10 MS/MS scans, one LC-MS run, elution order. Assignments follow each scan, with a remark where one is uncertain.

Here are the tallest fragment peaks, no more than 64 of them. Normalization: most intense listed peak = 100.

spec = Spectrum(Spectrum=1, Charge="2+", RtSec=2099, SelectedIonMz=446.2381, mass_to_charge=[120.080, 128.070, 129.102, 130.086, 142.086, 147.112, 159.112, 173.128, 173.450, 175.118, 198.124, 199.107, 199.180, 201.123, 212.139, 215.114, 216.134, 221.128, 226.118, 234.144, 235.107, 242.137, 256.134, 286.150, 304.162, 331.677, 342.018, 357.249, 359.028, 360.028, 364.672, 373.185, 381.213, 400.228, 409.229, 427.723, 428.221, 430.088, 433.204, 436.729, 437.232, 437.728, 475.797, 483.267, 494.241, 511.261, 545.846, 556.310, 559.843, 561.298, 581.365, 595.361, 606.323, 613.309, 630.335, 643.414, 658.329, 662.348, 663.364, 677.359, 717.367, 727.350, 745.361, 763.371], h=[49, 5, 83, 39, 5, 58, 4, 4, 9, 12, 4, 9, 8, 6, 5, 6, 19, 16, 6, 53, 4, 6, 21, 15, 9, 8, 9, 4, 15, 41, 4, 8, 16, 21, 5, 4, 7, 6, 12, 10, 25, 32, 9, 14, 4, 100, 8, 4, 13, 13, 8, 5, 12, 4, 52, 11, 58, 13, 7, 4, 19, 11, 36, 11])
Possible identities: no reliable match

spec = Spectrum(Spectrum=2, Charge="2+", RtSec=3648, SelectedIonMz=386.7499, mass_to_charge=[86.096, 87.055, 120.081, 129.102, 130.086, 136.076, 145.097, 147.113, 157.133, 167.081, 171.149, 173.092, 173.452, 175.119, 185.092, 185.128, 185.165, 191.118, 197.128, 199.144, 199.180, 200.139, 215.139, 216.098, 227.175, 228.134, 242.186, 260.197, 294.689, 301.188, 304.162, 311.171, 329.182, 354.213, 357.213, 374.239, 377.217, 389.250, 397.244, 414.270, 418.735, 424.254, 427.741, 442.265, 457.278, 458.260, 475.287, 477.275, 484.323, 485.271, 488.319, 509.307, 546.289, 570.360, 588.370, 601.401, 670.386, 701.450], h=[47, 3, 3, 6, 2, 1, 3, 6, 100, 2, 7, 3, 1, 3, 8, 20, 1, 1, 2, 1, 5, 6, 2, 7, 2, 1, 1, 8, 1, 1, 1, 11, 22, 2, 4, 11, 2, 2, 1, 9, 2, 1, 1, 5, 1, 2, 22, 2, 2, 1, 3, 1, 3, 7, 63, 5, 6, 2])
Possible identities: {"AILTNIK": "95%"}
Elemental formula: C35H65N9O10; Error: -0.2 ppm
Peaks accounted for:
| m/z | ion |
|---|---|
| 86.096 | imm L/I |
| 87.055 | imm N |
| 129.102 | y1-H2O+ |
| 130.086 | y1-NH3+ |
| 147.113 | y1+ |
| 157.133 | a2+ |
| 185.128 | b2+ |
| 197.128 | int LT-H2O |
| 199.180 | int IL-CO |
| 200.139 | int NI-CO |
| 215.139 | int LT |
| 216.098 | int TN |
| 227.175 | int IL |
| 228.134 | int NI |
| 242.186 | y2-H2O+ |
| 260.197 | y2+ |
| 294.689 | y5++ |
| 311.171 | int LTN-H2O |
| 329.182 | int LTN |
| 357.213 | y3-NH3+ |
| 374.239 | y3+ |
| 442.265 | int ILTN |
| 457.278 | y4-H2O+ |
| 458.260 | y4-NH3+ |
| 475.287 | y4+ |
| 570.360 | y5-H2O+ |
| 588.370 | y5+ |
| 701.450 | y6+ |

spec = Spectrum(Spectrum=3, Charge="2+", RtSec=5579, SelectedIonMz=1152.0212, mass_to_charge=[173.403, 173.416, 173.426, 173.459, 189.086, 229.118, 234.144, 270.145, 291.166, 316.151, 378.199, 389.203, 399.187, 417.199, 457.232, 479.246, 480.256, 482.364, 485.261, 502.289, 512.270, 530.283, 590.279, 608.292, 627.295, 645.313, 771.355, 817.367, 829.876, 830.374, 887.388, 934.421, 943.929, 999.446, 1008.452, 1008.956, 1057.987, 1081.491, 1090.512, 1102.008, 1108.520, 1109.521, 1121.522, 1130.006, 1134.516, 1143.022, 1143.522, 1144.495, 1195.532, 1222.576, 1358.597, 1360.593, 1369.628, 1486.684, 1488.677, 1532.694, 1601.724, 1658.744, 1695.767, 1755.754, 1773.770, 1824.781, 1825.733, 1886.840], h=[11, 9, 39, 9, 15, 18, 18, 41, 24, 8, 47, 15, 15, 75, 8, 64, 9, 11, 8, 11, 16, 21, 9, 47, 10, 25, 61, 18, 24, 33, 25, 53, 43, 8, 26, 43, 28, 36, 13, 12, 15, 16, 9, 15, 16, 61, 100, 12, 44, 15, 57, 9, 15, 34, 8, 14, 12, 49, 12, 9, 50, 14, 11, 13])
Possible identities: unidentified

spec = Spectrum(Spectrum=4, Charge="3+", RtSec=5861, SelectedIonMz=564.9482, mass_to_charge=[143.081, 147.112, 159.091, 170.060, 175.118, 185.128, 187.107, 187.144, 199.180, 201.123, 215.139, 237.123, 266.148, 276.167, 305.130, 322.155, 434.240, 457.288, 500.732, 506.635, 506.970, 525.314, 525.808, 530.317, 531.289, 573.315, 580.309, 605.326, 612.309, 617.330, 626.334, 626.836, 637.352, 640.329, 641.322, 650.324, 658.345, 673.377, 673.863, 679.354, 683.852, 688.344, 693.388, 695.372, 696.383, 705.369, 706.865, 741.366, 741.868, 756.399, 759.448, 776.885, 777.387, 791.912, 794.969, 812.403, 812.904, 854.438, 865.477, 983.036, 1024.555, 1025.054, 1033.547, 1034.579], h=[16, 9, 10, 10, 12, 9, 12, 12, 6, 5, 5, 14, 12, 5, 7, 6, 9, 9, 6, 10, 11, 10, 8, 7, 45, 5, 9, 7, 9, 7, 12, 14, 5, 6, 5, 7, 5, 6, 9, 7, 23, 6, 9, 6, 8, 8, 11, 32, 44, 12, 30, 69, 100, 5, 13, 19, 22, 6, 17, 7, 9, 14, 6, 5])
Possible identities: not identified

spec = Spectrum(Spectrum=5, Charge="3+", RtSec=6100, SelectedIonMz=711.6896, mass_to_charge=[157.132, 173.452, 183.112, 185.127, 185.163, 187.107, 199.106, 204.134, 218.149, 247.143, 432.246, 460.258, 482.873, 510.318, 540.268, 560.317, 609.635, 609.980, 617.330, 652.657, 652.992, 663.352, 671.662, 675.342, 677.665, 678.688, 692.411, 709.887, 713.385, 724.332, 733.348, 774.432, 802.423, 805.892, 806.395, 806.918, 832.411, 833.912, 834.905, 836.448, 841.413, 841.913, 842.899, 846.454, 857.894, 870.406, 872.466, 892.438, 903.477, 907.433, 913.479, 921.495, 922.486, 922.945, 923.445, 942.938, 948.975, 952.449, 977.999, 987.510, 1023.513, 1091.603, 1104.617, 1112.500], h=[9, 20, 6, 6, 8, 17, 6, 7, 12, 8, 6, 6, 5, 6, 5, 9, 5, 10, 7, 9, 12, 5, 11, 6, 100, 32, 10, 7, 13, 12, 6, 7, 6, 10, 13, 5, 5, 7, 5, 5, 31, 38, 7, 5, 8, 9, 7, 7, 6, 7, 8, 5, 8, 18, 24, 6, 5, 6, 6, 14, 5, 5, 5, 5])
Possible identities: unassigned

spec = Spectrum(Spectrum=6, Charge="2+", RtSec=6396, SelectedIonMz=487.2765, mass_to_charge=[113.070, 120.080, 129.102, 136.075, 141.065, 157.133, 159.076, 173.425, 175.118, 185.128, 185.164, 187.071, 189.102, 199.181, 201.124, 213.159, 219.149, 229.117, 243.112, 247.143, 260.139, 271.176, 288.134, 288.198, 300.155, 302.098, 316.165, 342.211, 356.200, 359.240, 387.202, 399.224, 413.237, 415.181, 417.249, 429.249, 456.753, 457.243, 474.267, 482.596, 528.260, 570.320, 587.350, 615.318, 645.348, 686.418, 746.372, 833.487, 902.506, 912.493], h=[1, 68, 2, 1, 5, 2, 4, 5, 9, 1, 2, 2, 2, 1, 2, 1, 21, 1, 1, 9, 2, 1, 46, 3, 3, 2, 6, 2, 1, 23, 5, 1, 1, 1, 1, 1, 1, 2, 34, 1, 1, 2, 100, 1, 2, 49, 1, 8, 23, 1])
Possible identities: {"[-17.0265]-QKFLGELR": "75%"}
Peaks accounted for:
| m/z | ion |
|---|---|
| 120.080 | imm F |
| 159.076 | int GE-CO |
| 175.118 | y1+ |
| 187.071 | int GE |
| 271.176 | y2-NH3+ |
| 300.155 | int LGE |
| 387.202 | b3+ |
| 413.237 | int LGEL |
| 417.249 | y3+ |
| 457.243 | y4-NH3+ |
| 474.267 | y4+ |
| 570.320 | y5-NH3+ |
| 587.350 | y5+ |

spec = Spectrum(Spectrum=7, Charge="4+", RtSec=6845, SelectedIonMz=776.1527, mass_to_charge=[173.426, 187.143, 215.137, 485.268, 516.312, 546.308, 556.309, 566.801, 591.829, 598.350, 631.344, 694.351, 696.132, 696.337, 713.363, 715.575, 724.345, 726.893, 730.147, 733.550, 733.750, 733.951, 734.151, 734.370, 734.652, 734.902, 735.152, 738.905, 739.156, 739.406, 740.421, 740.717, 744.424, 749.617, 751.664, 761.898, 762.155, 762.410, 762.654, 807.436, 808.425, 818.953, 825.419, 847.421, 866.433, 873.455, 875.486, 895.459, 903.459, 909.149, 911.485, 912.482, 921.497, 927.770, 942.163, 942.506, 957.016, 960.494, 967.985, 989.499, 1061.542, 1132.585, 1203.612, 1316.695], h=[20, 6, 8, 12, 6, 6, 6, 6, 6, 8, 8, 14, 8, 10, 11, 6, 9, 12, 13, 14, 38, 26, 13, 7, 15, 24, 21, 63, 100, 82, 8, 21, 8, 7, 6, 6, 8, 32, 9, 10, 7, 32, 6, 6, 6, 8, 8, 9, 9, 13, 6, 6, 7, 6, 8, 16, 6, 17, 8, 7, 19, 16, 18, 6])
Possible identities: no confident match

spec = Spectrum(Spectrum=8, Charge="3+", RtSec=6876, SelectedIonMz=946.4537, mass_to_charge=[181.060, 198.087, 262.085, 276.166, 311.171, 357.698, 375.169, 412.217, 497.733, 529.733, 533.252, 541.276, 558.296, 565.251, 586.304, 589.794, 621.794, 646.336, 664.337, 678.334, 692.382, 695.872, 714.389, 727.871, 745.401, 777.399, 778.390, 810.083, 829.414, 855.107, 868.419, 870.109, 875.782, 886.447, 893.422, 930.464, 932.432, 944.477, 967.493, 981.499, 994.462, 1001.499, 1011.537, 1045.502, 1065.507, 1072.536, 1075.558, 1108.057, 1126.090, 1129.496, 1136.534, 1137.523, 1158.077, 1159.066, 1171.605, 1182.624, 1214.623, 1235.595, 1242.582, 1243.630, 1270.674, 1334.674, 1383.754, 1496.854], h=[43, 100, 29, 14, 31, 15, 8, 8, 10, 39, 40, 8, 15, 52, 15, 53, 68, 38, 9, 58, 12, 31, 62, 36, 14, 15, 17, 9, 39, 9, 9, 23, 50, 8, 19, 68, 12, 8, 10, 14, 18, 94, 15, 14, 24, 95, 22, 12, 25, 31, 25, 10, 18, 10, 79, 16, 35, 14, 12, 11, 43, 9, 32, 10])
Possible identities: no confident match

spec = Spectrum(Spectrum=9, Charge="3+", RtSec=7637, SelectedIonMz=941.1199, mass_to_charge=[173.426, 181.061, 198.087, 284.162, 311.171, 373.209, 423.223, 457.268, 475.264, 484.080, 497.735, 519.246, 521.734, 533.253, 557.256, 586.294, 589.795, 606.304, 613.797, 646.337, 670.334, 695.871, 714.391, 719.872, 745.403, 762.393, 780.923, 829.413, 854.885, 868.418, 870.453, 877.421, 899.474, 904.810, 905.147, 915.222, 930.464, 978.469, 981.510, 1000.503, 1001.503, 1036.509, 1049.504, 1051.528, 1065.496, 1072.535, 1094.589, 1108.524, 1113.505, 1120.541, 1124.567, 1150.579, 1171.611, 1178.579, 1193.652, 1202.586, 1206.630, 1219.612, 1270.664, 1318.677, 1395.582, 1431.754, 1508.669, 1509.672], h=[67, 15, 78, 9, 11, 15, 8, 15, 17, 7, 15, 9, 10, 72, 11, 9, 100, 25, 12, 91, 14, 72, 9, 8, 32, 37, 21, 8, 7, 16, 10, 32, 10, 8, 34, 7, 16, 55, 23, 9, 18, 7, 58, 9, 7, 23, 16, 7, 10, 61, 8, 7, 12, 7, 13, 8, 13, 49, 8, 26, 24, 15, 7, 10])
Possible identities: none found

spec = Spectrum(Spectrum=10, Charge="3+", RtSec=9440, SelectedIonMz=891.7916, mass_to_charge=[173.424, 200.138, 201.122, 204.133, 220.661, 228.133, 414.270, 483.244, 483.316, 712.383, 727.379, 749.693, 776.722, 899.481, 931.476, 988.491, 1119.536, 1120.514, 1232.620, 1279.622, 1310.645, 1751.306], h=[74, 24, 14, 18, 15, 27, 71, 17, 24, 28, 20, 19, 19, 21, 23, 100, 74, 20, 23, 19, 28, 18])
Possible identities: {"NITGLADLTGDGVTLIMGDVDSTPIGK": "90%"}
Elemental formula: C114H193N29O42S; Error: -1.8 ppm
Peaks accounted for:
| m/z | ion |
|---|---|
| 200.138 | a2+ |
| 201.122 | int VT |
| 204.133 | y2+ |
| 228.133 | b2+ |
| 414.270 | y4+ |
| 899.481 | b9+ |
| 931.476 | y9+ |
| 988.491 | y10+ |
| 1119.536 | y11+ |
| 1232.620 | y12+ |
| 1310.645 | b14-H2O+ |

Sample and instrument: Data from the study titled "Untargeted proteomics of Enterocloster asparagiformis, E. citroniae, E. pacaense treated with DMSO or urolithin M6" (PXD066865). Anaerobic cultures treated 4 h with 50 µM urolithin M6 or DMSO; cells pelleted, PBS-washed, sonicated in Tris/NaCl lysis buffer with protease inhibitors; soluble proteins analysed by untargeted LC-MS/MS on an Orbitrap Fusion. Recorded for this sample: material: cell lysate; treatment: vehicle (DMSO); time: 4 h. Proteins were cut into peptides with trypsin. Recorded on Orbitrap Fusion.